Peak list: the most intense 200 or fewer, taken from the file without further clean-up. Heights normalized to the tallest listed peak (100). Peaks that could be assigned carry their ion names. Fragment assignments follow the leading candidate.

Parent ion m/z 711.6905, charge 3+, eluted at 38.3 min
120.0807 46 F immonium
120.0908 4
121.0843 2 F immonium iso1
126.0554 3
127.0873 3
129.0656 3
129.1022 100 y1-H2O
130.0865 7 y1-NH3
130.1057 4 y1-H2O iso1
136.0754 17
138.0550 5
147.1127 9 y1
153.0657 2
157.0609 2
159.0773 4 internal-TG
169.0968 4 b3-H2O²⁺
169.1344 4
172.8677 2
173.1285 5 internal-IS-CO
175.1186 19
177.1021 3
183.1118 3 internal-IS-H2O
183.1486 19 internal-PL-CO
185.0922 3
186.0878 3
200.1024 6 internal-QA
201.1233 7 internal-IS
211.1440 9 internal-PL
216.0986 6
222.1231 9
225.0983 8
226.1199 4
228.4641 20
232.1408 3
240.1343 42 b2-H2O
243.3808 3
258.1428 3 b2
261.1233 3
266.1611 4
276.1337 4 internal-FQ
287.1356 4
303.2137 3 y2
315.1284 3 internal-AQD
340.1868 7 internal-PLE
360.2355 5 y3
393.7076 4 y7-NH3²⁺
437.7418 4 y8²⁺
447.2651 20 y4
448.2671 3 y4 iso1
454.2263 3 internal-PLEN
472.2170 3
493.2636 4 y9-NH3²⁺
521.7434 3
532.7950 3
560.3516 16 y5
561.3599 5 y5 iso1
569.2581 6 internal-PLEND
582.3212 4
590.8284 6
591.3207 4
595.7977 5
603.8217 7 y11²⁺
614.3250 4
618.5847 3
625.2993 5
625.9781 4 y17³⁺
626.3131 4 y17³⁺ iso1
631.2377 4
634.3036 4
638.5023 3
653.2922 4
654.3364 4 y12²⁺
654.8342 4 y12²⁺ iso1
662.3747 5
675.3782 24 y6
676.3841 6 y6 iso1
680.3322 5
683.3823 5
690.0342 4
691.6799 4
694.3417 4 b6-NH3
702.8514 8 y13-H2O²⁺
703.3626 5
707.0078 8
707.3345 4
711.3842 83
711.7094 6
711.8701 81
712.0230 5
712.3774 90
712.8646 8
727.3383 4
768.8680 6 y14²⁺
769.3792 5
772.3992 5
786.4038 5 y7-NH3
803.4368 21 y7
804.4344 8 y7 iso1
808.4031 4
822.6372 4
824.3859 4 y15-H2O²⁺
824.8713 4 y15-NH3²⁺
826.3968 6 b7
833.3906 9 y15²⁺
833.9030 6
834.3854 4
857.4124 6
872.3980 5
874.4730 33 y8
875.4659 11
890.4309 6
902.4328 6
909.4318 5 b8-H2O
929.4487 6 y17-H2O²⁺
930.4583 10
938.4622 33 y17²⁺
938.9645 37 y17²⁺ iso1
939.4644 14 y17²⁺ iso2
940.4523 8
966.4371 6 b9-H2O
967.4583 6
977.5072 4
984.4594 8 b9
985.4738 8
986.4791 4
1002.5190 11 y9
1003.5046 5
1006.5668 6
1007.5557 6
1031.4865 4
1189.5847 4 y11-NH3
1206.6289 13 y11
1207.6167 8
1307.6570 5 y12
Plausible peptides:
1) EKPLENDTGFQAQDISGRK [99%]
Elemental formula: C90H145N27O33; Calculated mass: 2132.0498 Da; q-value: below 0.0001; Protein match: RANBP2-like and GRIP domain-containing protein 5/6 (RGPD5, Q99666); Location: 937-955; Order not shown by the fragments: E1-K2, P3-L4, N6-D7

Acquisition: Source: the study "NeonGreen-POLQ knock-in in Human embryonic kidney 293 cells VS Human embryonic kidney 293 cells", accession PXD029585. Source organism: Homo sapiens. Sample details: strain: HEK-293T; material: nuclear extract; extract: mNeonGreen-Trap immunoprecipitation. Digestion protease: trypsin. MS instrument: Orbitrap Exploris 480 | fragmentation: HCD.